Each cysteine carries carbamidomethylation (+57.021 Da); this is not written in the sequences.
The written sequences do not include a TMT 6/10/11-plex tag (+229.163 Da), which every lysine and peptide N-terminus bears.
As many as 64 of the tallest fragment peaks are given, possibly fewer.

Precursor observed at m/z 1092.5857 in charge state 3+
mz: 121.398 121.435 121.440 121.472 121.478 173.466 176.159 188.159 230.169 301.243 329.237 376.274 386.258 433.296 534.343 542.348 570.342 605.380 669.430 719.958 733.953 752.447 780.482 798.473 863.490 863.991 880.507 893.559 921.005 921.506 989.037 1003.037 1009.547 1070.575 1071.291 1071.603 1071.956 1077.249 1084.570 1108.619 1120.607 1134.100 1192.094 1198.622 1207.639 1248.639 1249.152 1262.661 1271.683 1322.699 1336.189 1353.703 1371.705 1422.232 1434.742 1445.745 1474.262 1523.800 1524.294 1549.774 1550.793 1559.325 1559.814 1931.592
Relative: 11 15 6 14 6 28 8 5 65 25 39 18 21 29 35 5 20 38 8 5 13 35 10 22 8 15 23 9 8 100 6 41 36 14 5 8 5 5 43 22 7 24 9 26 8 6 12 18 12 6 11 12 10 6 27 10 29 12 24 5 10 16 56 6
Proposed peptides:
* VGPSPLLSKEEMDYYVEQFATGK - 99%
Modifications: only the fixed ones; Precursor mass error: -1.6 ppm; Share of listed intensity explained: 75%; Cleavages seen: 19 of 22; From protein: AB hydrolase-1 domain-containing protein (CTHT_0024670, G0S5L4); Protein positions: 304-326; Species: Chaetomium thermophilum; Stretches of unproven order: P3-S4, P5-L6, S8-K9
Fragment ions: 376.274 (y_1); 433.296 (y_2); 534.343 (y_3); 605.380 (y_4); 752.447 (y_5); 880.507 (y_6); 1009.547 (y_7); 1108.619 (y_8); 1271.683 (y_9); 1434.742 (y_10); 1549.774 (y_11); 1192.094 (y_16^2); 1248.639 (y_17^2); 1353.703 (y_19^2); 1445.745 (y_21^2); 1474.262 (y_22^2); 329.237 (b_1); 386.258 (b_2); 570.342 (b_4); 780.482 (b_6); 893.559 (b_7); 669.430 (b_9^2); 733.953 (b_10^2); 798.473 (b_11^2); 863.991 (b_12^2); 921.506 (b_13^2); 1003.037 (b_14^2); 1084.570 (b_15^2); 1134.100 (b_16^2); 1198.622 (b_17^2); 1262.661 (b_18^2); 1336.189 (b_19^2); 1371.705 (b_20^2); 1422.232 (b_21^2); 301.243 (a_1); 542.348 (a_4); 230.169 (intact tag); 1249.152 (y_17^2+i)

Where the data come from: The biological material was derived from Thermochaetoides thermophila. The sample: strain: CGMCC 3.17990; material: mycelium; medium: CCM medium; time: 3 days growth; temperature: 30, 50 and 55 °C mixed in one TMT set; fraction: 8. Enzyme used for proteolysis: trypsin. Note that the data were acquired on Q Exactive Plus with HCD fragmentation.